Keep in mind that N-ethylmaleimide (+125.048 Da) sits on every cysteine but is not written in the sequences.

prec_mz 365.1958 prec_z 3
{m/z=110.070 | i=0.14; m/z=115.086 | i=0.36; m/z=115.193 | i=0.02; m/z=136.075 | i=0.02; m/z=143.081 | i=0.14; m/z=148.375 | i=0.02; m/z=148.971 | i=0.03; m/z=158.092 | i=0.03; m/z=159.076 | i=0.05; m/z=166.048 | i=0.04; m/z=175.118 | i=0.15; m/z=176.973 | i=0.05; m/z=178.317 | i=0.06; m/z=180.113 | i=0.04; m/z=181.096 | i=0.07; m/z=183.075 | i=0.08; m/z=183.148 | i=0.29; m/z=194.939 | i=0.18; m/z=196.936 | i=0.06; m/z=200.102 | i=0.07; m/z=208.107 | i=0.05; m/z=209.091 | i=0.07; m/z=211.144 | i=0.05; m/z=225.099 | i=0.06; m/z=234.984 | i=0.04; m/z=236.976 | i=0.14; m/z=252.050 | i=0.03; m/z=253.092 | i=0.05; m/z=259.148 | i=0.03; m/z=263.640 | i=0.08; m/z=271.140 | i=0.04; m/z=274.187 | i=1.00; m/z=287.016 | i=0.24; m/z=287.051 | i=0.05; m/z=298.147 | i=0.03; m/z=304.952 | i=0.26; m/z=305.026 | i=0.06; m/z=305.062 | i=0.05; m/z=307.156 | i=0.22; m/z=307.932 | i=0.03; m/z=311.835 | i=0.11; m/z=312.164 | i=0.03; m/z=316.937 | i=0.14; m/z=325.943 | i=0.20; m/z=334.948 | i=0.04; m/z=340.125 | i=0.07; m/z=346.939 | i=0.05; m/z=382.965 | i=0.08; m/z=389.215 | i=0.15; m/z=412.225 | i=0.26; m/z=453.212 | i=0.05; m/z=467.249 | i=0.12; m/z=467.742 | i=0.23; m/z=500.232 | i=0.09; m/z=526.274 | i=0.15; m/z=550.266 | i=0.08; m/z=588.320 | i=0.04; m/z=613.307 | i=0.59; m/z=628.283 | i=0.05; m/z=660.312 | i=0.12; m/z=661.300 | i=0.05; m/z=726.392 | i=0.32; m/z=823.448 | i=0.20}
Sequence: AAQPLSHDVR 99%
Modifications: none | Elemental formula: C46H76N16O15 | Backbone bonds with an ion: 8 of 9 | Order not fixed by the main ion series: none
Ions assigned: 175.12 -> y1 | 274.19 -> y2 | 389.22 -> y3 | 526.27 -> y4 | 263.64 -> y4++ | 613.31 -> y5 | 307.16 -> y5++ | 726.39 -> y6 | 823.45 -> y7 | 412.23 -> y7++ | 143.08 -> b2 | 271.14 -> b3 | 158.09 -> y1-NH3 | 298.15 -> y5-H2O++ | 467.25 -> y8-H2O++ | 467.74 -> y8-NH3++ | 115.09 -> a2 | 183.15 -> int PL-CO | 200.10 -> int AQ | 211.14 -> int PL | 225.10 -> int SH | 253.09 -> int HD | 340.13 -> int SHD | 453.21 -> int LSHD | 550.27 -> int PLSHD | 110.07 -> imm(H)

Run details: Species in the dataset: Yarrowia lipolytica and Rhodotorula toruloides. The sample: strain: IFO0880; material: cells; method: label-free data-dependent acquisition, Orbitrap Fusion Lumos. Peptides were generated by digestion with trypsin. For these spectra the fragmentation method was HCD.